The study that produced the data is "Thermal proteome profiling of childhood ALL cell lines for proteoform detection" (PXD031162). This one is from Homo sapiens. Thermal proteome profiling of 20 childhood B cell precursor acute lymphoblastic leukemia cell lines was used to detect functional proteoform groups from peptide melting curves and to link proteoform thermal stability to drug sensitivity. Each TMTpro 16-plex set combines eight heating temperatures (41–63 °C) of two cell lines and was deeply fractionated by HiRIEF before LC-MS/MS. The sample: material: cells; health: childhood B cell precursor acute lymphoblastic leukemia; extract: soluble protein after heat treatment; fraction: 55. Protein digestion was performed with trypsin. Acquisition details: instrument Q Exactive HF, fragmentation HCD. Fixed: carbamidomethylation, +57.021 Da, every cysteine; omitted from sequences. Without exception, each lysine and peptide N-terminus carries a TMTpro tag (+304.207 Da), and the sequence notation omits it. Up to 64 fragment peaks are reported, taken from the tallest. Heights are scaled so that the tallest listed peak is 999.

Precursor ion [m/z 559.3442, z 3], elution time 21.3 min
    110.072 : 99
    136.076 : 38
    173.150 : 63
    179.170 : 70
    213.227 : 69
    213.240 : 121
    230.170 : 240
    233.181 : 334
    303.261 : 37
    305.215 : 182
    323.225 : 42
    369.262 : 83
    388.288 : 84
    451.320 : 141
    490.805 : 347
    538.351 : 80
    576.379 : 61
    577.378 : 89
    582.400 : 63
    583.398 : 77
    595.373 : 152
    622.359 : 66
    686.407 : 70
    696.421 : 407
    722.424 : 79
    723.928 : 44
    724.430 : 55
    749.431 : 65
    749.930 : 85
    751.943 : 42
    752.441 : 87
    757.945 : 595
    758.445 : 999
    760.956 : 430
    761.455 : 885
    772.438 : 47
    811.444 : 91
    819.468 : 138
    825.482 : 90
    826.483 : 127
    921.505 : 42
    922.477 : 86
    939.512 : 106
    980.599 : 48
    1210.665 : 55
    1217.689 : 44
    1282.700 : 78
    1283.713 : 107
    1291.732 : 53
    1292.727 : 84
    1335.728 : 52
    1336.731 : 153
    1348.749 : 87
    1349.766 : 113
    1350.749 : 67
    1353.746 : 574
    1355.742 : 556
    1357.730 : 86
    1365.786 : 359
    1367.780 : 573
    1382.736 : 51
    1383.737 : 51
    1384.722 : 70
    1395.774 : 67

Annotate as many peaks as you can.
305.22 → whole tag
369.26 → b1(2+)
451.32 → y1
490.81 → b3(2+)
538.35 → y2
595.37 → y3
696.42 → y4
811.44 → y5
922.48 → y6-17
939.51 → y6
980.60 → b3

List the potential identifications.
KQN[+0.9840]TGSK, confident

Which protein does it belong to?
Heterogeneous nuclear ribonucleoprotein U (HNRNPU, Q00839), residues 682 to 688.

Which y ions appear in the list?
y1, y2, y3, y4, y5 and y6.

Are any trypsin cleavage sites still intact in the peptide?
1 found, after K1.

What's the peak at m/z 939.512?
m/z: 939.512 | Ion: y6 | Description: the last 6 residues (QNTGSK), charge 1+